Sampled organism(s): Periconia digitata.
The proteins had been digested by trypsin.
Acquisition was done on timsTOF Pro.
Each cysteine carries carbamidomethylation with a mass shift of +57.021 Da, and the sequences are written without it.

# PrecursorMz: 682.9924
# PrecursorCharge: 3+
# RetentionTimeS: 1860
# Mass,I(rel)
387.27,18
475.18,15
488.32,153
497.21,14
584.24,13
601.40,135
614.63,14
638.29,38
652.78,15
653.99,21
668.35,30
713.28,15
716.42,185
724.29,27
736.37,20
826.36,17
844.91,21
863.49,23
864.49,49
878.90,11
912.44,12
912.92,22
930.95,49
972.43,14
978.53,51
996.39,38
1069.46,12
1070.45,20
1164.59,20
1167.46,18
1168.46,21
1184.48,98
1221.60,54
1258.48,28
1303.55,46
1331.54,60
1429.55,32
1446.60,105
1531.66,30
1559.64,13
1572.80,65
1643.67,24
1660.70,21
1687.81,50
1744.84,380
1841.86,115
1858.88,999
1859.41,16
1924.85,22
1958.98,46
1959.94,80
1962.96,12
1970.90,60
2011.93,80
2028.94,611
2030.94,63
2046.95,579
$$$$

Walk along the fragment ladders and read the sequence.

With m/z 682.9924 and charge 3+, the precursor has a neutral mass of 2045.955 Da.

Starting from water plus a proton (19.018), the y series reads from the C-terminus:
y? 387.27: +368.25 = a gap (residues unknown)
y? 488.32: +101.05 = T
y? 601.40: +113.08 = L/I
y? 716.42: +115.02 = D
y? 863.49: +147.07 = F
y? 978.53: +115.04 = D
y? 1164.59: +186.06 = a mass that would fit W, or A + D, or E + G
y? 1221.60: +57.01 = G
y? 1572.80: +351.20 = a gap (residues unknown)
y? 1687.81: +115.01 = D
y? 1744.84: +57.03 = G
y? 1858.88: +114.04 = N
y? 1959.94: +101.06 = T
Gap from the last y ion to MH+: 87.02 = S

b ladder as read from the N-terminus, with a proton (1.007) as the base:
b? 475.18: +474.17 = a gap (residues unknown)
b? 713.28: +238.10 = a mass that would fit H + T
b? 826.36: +113.08 = L/I
b? 1069.46: +243.10 = a mass that would fit D + Q, or E + N, or G + W
b? 1184.48: +115.02 = D
b? 1331.54: +147.06 = F
b? 1559.64: +228.10 = a mass that would fit D + L/I, or E + V, or M + P, or N + N
b? 1660.70: +101.06 = T
Gap from the last b ion to MH+ - H2O: 368.25 = a gap (residues unknown)

Partial sequence: STNGD[238.10 Da]LG[186.06 Da]DFDLT[368.25 Da]. Leu and Ile weigh the same, so both are written L.

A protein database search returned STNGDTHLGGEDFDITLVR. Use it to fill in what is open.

238.10: TH, 238.107 by calculation
186.06: GE, 186.064 by calculation
368.25: LVR, 368.254 by calculation
Peptide mass: 2045.965 Da (calculated).

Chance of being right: 0.99
Explained peaks: y3 at 387.27, b5 at 475.18, y4 at 488.32, b12-NH3^2+ at 584.24, y5 at 601.40, b7 at 713.28, y6 at 716.42, y13^2+ at 736.37, b8 at 826.36, y7 at 863.49, y8 at 978.53, b11 at 1069.46, y10 at 1164.59, b12-NH3 at 1167.46, b12-NH3 M+1 at 1168.46, b12 at 1184.48, y11 at 1221.60, a13 at 1303.55, b13 at 1331.54, b14-NH3 at 1429.55, a15 at 1531.66, b15 at 1559.64, y14 at 1572.80, b16-NH3 at 1643.67, b16 at 1660.70, y15 at 1687.81, y16 at 1744.84, y17-NH3 at 1841.86, y17 at 1858.88, y18 at 1959.94, precursor at 2046.95